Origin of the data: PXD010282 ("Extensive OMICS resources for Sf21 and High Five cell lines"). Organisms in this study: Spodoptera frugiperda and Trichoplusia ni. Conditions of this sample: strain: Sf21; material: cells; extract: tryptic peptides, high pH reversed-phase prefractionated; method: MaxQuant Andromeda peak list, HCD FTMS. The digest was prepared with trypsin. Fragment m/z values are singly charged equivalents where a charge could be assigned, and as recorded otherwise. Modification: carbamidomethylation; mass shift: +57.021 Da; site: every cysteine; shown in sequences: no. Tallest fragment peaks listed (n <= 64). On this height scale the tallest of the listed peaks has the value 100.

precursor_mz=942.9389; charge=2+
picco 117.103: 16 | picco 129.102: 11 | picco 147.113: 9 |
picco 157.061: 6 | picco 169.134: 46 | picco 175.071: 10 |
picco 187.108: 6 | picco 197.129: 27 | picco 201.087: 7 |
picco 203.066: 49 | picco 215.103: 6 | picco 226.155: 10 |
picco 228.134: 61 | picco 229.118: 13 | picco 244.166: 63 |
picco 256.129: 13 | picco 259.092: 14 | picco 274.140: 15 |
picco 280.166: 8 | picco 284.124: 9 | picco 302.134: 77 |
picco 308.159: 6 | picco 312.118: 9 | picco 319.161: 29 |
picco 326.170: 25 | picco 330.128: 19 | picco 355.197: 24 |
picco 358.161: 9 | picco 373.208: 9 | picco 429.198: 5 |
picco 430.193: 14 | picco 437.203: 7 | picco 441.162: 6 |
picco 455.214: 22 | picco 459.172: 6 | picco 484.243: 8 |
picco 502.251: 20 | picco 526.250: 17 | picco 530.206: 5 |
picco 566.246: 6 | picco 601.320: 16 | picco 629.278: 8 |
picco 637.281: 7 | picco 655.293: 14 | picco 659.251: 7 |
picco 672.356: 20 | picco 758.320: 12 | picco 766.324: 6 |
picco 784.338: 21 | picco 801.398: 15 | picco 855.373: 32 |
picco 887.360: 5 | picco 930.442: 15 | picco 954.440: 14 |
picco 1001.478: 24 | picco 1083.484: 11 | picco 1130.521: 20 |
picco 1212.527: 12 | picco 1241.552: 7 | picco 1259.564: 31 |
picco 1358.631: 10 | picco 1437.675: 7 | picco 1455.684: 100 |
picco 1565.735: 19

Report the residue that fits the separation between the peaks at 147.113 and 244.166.
The peaks are 97.053 apart, matching proline (P) with residue mass 97.053.

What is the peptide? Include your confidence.
SDVQPVEEAEEAVEEPK
Confidence in the match: near certain

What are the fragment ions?
147.113: y1 | 244.166: y2 | 373.208: y3 | 502.251: y4 | 601.320: y5 | 672.356: y6 | 801.398: y7 | 930.442: y8 | 1001.478: y9 | 1130.521: y10 | 1259.564: y11 | 1358.631: y12 | 1455.684: y13 | 203.066: b2 | 302.134: b3 | 430.193: b4 | 129.102: y1-H2O | 226.155: y2-H2O | 355.197: y3-H2O | 484.243: y4-H2O | 1241.552: y11-H2O | 1437.675: y13-H2O | 1565.735: y14-H2O | 284.124: b3-H2O | 175.071: a2 | 274.140: a3 | 169.134: internal-PV-CO | 187.108: internal-DV-CO | 197.129: internal-PV | 201.087: internal-EA | 215.103: internal-DV | 228.134: internal-VQ | 229.118: internal-VE | 259.092: internal-EE | 308.159: internal-PVE-H2O | 312.118: internal-EEA-H2O | 326.170: internal-PVE | 330.128: internal-EEA | 358.161: internal-VEE | 429.198: internal-VEEA | 455.214: internal-PVEE | 459.172: internal-EEAE | 526.250: internal-PVEEA | 655.293: internal-PVEEAE

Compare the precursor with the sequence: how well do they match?
The theoretical m/z is 942.9391, which gives an error of -0.2 ppm.